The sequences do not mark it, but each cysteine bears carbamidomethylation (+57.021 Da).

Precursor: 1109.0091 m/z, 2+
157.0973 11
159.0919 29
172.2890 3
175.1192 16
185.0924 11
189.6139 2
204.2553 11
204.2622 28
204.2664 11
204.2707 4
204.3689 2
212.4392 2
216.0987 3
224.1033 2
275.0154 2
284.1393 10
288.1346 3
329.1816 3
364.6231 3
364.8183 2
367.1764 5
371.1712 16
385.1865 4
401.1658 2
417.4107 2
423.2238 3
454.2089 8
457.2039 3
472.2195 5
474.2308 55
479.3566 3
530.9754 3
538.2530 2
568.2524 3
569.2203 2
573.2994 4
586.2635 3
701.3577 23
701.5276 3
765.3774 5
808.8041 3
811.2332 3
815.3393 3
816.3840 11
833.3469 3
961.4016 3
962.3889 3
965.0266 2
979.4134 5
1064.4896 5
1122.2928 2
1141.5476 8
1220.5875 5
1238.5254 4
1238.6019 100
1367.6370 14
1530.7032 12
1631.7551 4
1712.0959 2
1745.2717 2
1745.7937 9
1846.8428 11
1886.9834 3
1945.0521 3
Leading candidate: SPWTNTYEPPLDDGAVPSDR (0.99)
Calculated mass: 2216.0022 Da
Error: +0.7 ppm
Neutral mass: 2216.004 Da
Order not shown by the fragments: S1-P2, P10-D12, G14-A15, P17-D19
Ion assignments: {"157.0973": "a(2)", "159.0919": "imm(W)", "175.1192": "y(1)", "185.0924": "b(2)", "216.0987": "internal-TN", "284.1393": "internal-PW", "288.1346": "internal-WT", "367.1764": "internal-PWT-H2O", "371.1712": "b(3)", "385.1865": "internal-PWT", "401.1658": "internal-LDDG", "423.2238": "internal-PPLD", "454.2089": "b(4)-H2O", "457.2039": "y(4)-NH3", "472.2195": "b(4)", "474.2308": "y(4)", "538.2530": "internal-PPLDD", "568.2524": "b(5)-H2O", "573.2994": "y(5)", "586.2635": "b(5)", "701.3577": "y(7)", "816.3840": "y(8)", "833.3469": "b(7)-NH3", "961.4016": "b(8)-H2O", "962.3889": "b(8)-NH3", "979.4134": "b(8)", "1141.5476": "y(11)", "1220.5875": "y(12)-H2O", "1238.6019": "y(12)", "1367.6370": "y(13)", "1530.7032": "y(14)", "1631.7551": "y(15)", "1745.7937": "y(16)", "1846.8428": "y(17)"}

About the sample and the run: Proteins were subjected to digestion with trypsin. Analysis was carried out on Q Exactive.